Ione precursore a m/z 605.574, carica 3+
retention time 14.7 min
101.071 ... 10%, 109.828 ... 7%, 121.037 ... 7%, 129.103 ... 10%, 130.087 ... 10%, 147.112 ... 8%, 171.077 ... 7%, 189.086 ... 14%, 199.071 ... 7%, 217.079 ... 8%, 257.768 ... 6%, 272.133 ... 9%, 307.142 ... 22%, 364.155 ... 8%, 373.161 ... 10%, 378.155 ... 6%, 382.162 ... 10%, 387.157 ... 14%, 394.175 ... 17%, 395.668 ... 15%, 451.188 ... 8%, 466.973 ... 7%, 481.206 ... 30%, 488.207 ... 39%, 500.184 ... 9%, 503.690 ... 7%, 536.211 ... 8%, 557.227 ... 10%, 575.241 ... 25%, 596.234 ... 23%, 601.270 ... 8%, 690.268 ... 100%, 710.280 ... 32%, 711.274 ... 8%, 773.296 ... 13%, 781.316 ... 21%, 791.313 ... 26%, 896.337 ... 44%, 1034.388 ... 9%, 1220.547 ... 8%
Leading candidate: RDTDSDTQDANDSSC[+57.0215]K (99%)
Elemental formula: C66H107N23O35S
Bond coverage: 13 of 15
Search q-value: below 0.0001
Source protein: Disks large-associated protein 4 (Dlgap4, B1AZP2)
Protein positions: 712-727
Precursor neutral mass: 1813.700 Da
Residues the ladder does not order: R1-D2, T3-D4
Ion assignments:
m/z 101.071: Imm-Q
m/z 129.103: y1-H2O
m/z 130.087: y1-NH3
m/z 147.112: y1
m/z 189.086: int. DT-CO
m/z 199.071: int. DT-H2O
m/z 217.079: int. DT
m/z 272.133: b2
m/z 307.142: y2
m/z 387.157: b7-H2O(2+)
m/z 394.175: y3
m/z 451.188: b8-H2O(2+)
m/z 481.206: y4
m/z 488.207: b4
m/z 503.690: y9-H2O(2+)
m/z 557.227: b5-H2O
m/z 575.241: b5
m/z 596.234: y5
m/z 690.268: b6
m/z 710.280: y6
m/z 711.274: b13(2+)
m/z 773.296: b7-H2O
m/z 781.316: y7
m/z 791.313: b7
m/z 896.337: y8
m/z 1034.388: b9

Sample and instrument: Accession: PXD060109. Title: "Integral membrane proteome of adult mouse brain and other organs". Taxon: Mus musculus. Conditions of this sample: genotype: wild type; material: forebrain; extract: integral membrane fraction (carbonate-extracted); time: adult. Proteolytic enzyme: trypsin.